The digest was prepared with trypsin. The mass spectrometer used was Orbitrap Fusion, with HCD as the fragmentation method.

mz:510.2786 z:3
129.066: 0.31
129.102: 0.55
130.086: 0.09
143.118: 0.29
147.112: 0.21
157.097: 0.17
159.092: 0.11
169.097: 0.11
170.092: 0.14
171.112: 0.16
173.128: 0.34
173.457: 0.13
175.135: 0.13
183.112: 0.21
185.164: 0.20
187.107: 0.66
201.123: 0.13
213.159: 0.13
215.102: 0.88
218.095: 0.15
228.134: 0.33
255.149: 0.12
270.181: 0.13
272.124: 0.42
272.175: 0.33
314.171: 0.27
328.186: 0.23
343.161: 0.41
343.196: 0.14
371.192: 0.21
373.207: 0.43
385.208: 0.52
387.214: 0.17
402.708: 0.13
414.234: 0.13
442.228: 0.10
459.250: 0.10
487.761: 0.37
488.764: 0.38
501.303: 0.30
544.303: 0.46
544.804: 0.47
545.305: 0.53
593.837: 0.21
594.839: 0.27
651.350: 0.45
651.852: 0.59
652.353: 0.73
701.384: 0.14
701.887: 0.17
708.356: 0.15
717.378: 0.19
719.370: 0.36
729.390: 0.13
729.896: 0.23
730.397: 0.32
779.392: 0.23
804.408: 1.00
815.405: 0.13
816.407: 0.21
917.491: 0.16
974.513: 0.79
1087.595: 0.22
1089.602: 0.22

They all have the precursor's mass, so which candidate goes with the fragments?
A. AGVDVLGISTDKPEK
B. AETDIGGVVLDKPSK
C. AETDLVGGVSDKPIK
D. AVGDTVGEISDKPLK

Choose A, AGVDVLGISTDKPEK. Matches (b and y ions) = 20 for A, 2 for B, 2 for C and 7 for D.

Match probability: 99%
Annotation: b_2 at 129.07, y_1-H2O at 129.10, y_1-NH3 at 130.09, y_1 at 147.11, y_3^2 at 187.11, b_3 at 228.13, internal-VLG at 270.18, internal-GVD at 272.12, internal-VDV at 314.17, internal-DVL at 328.19, b_4 at 343.16, internal-GVDV at 371.19, y_3 at 373.21, internal-DVLG at 385.21, y_7^2 at 402.71, a_5 at 414.23, b_5 at 442.23, y_8^2 at 459.25, y_9^2 at 487.76, y_4 at 501.30, y_10^2 at 544.30, y_10^2+i at 544.80, y_10^2+2i at 545.31, y_11^2 at 593.84, y_12^2 at 651.35, y_12^2+i at 651.85, y_12^2+2i at 652.35, y_6 at 717.38, y_14^2 at 729.39, y_14^2+i at 729.90, y_14^2+2i at 730.40, y_7 at 804.41, y_8 at 917.49, y_9 at 974.51, y_10 at 1087.60